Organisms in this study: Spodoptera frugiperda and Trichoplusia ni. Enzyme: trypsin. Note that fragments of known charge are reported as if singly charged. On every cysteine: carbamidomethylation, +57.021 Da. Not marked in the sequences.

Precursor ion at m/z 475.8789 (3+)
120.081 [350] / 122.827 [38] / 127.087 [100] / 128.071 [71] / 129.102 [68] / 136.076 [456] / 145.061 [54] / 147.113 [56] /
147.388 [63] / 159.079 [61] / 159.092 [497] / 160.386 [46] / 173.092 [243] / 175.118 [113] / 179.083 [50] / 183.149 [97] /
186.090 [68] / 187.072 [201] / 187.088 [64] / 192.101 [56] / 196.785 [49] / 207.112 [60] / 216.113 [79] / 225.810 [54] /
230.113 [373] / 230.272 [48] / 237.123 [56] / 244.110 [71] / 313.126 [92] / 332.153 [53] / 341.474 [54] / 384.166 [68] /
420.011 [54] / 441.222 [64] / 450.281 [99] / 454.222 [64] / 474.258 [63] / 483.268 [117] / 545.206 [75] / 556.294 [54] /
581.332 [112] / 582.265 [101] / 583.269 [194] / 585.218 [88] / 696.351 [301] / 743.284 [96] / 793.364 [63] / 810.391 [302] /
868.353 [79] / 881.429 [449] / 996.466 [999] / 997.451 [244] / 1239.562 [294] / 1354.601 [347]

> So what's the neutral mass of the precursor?
The neutral mass is 1424.615 Da, from (m/z − 1.00728) × 3.

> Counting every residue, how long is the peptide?
The peptide has 12 residues.

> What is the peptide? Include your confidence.
- AN(+0.98)GWDANDMFRK (confidence 0.95)

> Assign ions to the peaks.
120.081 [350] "imm(F)" / 122.827 [38] "?" / 127.087 [100] "?" / 128.071 [71] "?" / 129.102 [68] "y1-18" / 136.076 [456] "?" / 145.061 [54] "?" / 147.113 [56] "y1" /
147.388 [63] "?" / 159.079 [61] "a2" / 159.092 [497] "imm(W)" / 160.386 [46] "?" / 173.092 [243] "?" / 175.118 [113] "?" / 179.083 [50] "?" / 183.149 [97] "?" /
186.090 [68] "int. AN" / 187.072 [201] "b2" / 187.088 [64] "?" / 192.101 [56] "?" / 196.785 [49] "?" / 207.112 [60] "?" / 216.113 [79] "int. GW-28" / 225.810 [54] "?" /
230.113 [373] "?" / 230.272 [48] "?" / 237.123 [56] "?" / 244.110 [71] "int. GW" / 313.126 [92] "?" / 332.153 [53] "?" / 341.474 [54] "?" / 384.166 [68] "?" /
420.011 [54] "?" / 441.222 [64] "y7(2+)" / 450.281 [99] "y3" / 454.222 [64] "?" / 474.258 [63] "?" / 483.268 [117] "?" / 545.206 [75] "b5" / 556.294 [54] "?" /
581.332 [112] "y4" / 582.265 [101] "?" / 583.269 [194] "y9-17(2+)" / 585.218 [88] "?" / 696.351 [301] "y5" / 743.284 [96] "?" / 793.364 [63] "y6-17" / 810.391 [302] "y6" /
868.353 [79] "?" / 881.429 [449] "y7" / 996.466 [999] "y8" / 997.451 [244] "?" / 1239.562 [294] "y10" / 1354.601 [347] "y11"

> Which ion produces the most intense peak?
m/z 996.466 corresponds to y8, i.e. the last 8 residues (DANDMFRK), charge 1+.

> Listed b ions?
b2 and b5.

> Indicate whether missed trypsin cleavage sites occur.
1 in total, after R11.

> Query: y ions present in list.
y1, y3, y4, y5, y6, y7, y8, y10 and y11.